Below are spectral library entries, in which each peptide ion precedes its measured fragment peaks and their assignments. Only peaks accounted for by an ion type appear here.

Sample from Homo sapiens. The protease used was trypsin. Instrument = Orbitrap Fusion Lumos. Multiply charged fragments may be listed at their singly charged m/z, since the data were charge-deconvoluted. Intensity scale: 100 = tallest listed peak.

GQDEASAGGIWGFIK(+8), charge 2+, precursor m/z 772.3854
120.081/5 "immonium F"
129.066/3 "internal AG"
155.127/7 "y1"
159.091/3 "immonium W"
169.060/11 "b2-NH3"
186.087/20 "b2"
245.077/9 "internal DE"
268.210/4 "y2"
284.088/12 "b3-NH3"
301.114/17 "b3"
316.114/13 "internal DEA"
402.161/4 "a4"
413.130/4 "b4-NH3"
430.156/5 "b4"
472.301/14 "y4"
483.183/4 "b5-H2O"
501.195/7 "b5"
570.216/3 "b6-H2O"
588.228/6 "b6"
641.254/3 "b7-H2O"
658.380/30 "y5"
659.259/3 "b7"
828.486/14 "y7"
885.507/74 "y8"
956.544/51 "y9"
1043.576/100 "y10"
1096.602/3 "y11-H2O"
1114.614/62 "y11"
1243.658/20 "y12"
1358.683/56 "y13"
Est. probability: 0.99

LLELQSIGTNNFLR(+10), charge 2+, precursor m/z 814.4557
120.081/3 "immonium F"
185.128/4 "y1"
199.180/17 "a2"
227.175/22 "b2"
242.150/6 "internal LQ"
243.133/7 "internal LE"
356.219/34 "b3"
445.279/5 "y3"
673.366/5 "y5"
774.415/7 "y6"
831.436/100 "y7"
944.520/36 "y8"
1031.551/88 "y9"
1142.584/10 "y10-NH3"
1159.609/61 "y10"
1272.695/22 "y11"
1401.737/19 "y12"
Est. probability: 0.99

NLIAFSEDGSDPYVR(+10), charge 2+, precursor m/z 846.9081
185.128/8 "y1"
200.139/20 "a2"
228.134/33 "b2"
341.219/41 "b3"
412.256/19 "b4"
544.312/30 "y4"
803.399/21 "y7"
918.423/18 "y8"
1047.460/16 "y9"
1134.492/43 "y10"
1281.566/81 "y11"
1352.602/100 "y12"
1465.686/19 "y13"
Est. probability: 0.99